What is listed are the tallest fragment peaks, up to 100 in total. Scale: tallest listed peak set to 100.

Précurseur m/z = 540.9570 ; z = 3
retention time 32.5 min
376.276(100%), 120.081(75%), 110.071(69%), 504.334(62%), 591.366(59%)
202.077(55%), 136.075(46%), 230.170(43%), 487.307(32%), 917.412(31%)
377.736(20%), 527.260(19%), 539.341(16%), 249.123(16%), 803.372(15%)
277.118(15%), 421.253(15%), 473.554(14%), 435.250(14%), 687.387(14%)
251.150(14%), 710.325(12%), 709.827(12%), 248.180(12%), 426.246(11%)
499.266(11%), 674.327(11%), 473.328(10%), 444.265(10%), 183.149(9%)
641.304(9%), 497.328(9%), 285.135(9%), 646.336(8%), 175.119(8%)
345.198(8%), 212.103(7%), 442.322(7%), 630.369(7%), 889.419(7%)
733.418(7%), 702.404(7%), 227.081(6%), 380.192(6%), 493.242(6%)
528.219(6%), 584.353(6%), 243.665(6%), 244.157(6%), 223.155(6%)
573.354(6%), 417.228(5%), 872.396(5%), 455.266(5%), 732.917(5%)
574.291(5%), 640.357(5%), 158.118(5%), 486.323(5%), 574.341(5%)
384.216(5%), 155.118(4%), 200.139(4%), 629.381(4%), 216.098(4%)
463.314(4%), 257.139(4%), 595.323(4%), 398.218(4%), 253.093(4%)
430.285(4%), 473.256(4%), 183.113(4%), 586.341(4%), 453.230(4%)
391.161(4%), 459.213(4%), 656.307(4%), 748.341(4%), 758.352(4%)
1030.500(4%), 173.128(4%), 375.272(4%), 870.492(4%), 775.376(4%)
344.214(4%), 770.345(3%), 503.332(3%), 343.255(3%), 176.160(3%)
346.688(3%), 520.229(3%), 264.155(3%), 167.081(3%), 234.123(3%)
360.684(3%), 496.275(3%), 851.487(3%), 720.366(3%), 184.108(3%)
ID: FELHFENLSQK[+229.1629], 0.50; else FEIHFENLSQK[+229.1629], 0.50
Peak labels, assuming the first: 110.071 [Imm-H], 120.081 [Imm-F], 216.098 [internal SQ], 223.155 [internal LH-CO], 230.170 [intact tag], 244.157 [y2-NH3 2+], 249.123 [a2], 251.150 [internal LH], 257.139 [internal HF-CO], 277.118 [b2], 285.135 [internal HF], 344.214 [y4-NH3 2+], 376.276 [y1], 380.192 [internal ELH], 391.161 [internal FEN], 398.218 [internal LHF], 459.213 [b7 2+], 486.323 [y2-H2O], 487.307 [y2-NH3], 499.266 [a4], 504.334 [y2], 527.260 [b4], 528.219 [internal HFEN], 573.354 [y3-H2O], 574.341 [y3-NH3], 591.366 [y3], 646.336 [a5], 674.327 [b5], 775.376 [a6], 803.372 [b6], 889.419 [a7], 917.412 [b7], 1030.500 [b8]

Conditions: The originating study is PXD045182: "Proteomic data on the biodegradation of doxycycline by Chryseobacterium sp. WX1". Organism(s): Chryseobacterium sp. P567. Conditions of this sample: strain: WX1; material: cells; time: 24 h; medium: doxycycline degradation medium. Protein cleavage by trypsin. Note that the data were acquired on Orbitrap Exploris 480 with HCD fragmentation.